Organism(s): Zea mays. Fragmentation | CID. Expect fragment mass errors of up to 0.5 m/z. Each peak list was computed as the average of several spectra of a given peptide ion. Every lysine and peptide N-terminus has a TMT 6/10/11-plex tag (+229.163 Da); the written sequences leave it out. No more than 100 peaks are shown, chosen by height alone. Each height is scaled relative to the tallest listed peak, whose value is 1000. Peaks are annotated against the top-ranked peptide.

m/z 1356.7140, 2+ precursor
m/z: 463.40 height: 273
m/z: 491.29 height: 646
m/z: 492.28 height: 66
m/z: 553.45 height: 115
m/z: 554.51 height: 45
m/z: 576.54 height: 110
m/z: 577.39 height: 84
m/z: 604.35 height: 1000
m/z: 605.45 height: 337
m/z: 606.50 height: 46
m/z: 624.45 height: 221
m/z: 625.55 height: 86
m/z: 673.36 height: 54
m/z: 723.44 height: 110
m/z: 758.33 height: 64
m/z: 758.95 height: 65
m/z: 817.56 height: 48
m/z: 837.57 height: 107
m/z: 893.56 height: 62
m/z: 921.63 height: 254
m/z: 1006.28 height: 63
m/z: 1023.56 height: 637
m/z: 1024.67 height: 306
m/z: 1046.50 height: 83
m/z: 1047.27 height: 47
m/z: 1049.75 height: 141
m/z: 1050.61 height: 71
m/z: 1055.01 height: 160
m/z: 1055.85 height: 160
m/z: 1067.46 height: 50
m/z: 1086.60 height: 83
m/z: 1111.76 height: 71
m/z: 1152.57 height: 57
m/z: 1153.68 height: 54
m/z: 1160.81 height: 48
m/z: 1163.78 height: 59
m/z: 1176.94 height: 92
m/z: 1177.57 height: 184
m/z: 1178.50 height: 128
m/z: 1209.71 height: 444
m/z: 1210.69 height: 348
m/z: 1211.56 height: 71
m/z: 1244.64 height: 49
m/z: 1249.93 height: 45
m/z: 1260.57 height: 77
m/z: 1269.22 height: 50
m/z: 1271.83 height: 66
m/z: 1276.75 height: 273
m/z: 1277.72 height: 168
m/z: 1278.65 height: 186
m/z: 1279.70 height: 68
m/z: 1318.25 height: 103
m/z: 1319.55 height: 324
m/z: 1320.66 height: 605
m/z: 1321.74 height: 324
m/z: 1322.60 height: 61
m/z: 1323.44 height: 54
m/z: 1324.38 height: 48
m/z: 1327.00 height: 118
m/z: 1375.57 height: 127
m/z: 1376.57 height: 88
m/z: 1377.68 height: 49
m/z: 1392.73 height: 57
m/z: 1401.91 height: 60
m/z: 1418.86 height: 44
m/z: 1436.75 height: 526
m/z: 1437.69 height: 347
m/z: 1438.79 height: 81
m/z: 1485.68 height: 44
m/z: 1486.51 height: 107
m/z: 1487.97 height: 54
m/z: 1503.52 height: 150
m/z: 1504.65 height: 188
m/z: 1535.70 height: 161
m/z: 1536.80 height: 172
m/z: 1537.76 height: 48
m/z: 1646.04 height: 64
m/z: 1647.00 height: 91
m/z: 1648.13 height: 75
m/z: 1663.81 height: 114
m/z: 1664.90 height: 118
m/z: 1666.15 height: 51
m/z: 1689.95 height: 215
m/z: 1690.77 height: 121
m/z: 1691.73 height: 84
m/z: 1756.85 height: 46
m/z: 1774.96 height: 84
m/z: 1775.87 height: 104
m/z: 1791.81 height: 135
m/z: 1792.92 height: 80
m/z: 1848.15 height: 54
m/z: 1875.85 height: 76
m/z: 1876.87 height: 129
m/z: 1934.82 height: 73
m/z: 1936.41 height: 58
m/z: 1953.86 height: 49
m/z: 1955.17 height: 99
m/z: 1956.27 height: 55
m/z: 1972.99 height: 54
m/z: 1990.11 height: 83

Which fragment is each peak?
mz,ion
553.45,y5
624.45,y6
723.44,y7
837.57,y8
1023.56,y9
1152.57,y10
1209.71,y11
1436.75,y13
1535.70,y14
1663.81,y15
1791.81,y16
1955.17,y17
1055.01,y19++
1111.76,y20++
491.29,b2
604.35,b3
758.33,b5
921.63,b6
1049.75,b7
1177.57,b8
1276.75,b9
1375.57,b10
1689.95,b13
1875.85,b14
1990.11,b15
1320.66,y12-NH3
1418.86,y13-H2O
1774.96,y16-NH3
1160.81,b8-NH3
1485.68,b11-H2O
1972.99,b15-NH3
463.40,a2
576.54,a3
673.36,a4
893.56,a6
492.28,b2 isotope
554.51,y5 isotope
605.45,b3 isotope
625.55,y6 isotope
1024.67,y9 isotope
1050.61,b7 isotope
1178.50,b8 isotope
1210.69,y11 isotope
1277.72,b9 isotope
1321.74,y12-NH3 isotope
1376.57,b10 isotope
1437.69,y13 isotope
1536.80,y14 isotope
1664.90,y15 isotope
1690.77,b13 isotope
1775.87,y16-NH3 isotope
1792.92,y16 isotope
1956.27,y17 isotope

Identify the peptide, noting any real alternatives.
#1 NFLPGYQQVVQGEWNVAGIAHR: 99%